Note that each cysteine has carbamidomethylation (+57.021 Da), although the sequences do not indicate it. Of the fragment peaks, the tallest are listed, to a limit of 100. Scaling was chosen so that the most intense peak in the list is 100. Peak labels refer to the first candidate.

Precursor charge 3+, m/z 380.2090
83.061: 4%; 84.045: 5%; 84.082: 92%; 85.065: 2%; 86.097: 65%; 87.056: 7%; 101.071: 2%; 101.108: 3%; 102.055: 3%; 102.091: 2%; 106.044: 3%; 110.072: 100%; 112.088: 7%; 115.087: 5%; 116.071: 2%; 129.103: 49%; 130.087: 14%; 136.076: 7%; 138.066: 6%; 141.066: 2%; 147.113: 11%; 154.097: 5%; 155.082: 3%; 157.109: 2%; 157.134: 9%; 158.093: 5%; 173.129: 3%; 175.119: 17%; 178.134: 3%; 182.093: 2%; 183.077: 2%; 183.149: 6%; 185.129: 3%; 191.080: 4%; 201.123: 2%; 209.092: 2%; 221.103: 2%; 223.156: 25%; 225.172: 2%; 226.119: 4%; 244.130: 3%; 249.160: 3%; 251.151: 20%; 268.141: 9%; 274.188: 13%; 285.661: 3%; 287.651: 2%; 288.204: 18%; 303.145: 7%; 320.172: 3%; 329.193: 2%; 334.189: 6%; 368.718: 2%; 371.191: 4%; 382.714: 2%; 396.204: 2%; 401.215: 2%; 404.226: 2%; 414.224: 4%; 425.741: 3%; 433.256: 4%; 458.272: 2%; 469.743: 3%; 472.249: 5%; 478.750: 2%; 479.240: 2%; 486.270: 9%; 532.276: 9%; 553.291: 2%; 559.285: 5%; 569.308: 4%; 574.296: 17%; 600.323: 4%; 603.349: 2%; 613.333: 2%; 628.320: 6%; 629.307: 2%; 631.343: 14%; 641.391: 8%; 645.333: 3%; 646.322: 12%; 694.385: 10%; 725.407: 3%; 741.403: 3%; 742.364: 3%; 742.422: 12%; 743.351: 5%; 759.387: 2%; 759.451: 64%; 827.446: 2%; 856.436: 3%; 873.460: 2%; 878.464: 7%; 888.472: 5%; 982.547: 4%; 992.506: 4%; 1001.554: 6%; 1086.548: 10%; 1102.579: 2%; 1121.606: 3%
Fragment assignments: 147.113 = y1; 472.249 = y4; 569.308 = y5; 725.407 = y6; 888.472 = y7; 1001.554 = y8; 251.151 = b2; 285.661 = b4^2; 334.189 = b5^2; 382.714 = b6^2; 878.464 = b7; 992.506 = b8; 129.103 = y1-18; 130.087 = y1-17; 244.130 = y2-17; 396.204 = b3-18; 553.291 = b4-17; 223.156 = a2; 433.256 = internal LYR; 84.082 = immonium K-17; 86.097 = immonium L/I; 87.056 = immonium N; 101.108 = immonium K; 110.072 = immonium H; 112.088 = immonium R-17; 136.076 = immonium Y
Sequence: HLYRPPNNK - 0.99
Modified residues: none
Formula: C51H79N17O13
Share of listed intensity explained: 53%
From protein: Lipoprotein (SRIMR7_21695, A0ABY3Z5D8)
Order not fixed by the main ion series: none

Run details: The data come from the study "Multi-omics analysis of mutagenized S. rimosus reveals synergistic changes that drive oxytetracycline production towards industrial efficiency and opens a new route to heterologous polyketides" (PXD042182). Sample organism: Streptomyces rimosus subsp. rimosus. Experimental condition: material: cells. enzyme=trypsin. MS instrument: Q Exactive HF. The peak lists were processed by MaxQuant, which moves fragments of known charge to their 1+ m/z.